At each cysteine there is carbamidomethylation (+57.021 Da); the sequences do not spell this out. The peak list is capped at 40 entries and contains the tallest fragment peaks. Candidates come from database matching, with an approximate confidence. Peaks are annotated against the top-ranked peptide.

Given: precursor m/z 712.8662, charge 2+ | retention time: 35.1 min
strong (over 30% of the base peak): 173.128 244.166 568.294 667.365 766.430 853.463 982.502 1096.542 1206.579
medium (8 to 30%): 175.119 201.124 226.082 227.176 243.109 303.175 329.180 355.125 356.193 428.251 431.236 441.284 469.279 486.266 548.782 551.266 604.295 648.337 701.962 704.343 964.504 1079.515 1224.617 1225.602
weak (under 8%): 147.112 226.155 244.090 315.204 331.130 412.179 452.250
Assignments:
175.12	y1+
303.18	y2+
431.24	y3+
568.29	y4+
667.37	y5+
766.43	y6+
853.46	y7+
982.50	y8+
1096.54	y9+
548.78	y9++
1224.62	y10+
201.12	b2+
329.18	b3+
551.27	y4-NH3+
964.50	y8-H2O+
1079.52	y9-NH3+
1206.58	y10-H2O+
604.30	y10-NH3++
173.13	a2+
704.34	prec-NH3++
226.08	int. NE-H2O
243.11	int. QN
244.09	int. NE
356.19	int. LQN
Likeliest peptide: SLQNESVVHQQR
Conf.: 99%
Molecular formula: C58H97N21O21
Precursor error: +0.7 ppm
Intensity explained: 77%
Bond coverage: 10 of 11
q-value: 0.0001
Protein match: Uncharacterized protein (g.34698, A0A1B6GLX9)
Protein positions: 194-205
Observed mass: 1423.718 Da

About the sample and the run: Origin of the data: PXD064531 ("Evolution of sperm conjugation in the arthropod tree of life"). Sample conditions: organism: Cuerna striata; material: spermatostyles (pooled from several males); extract: SDS-PAGE gel slice, in-gel tryptic digest; fraction: gel slice 3. Protein cleavage by trypsin. Source instrument: Orbitrap Fusion Lumos.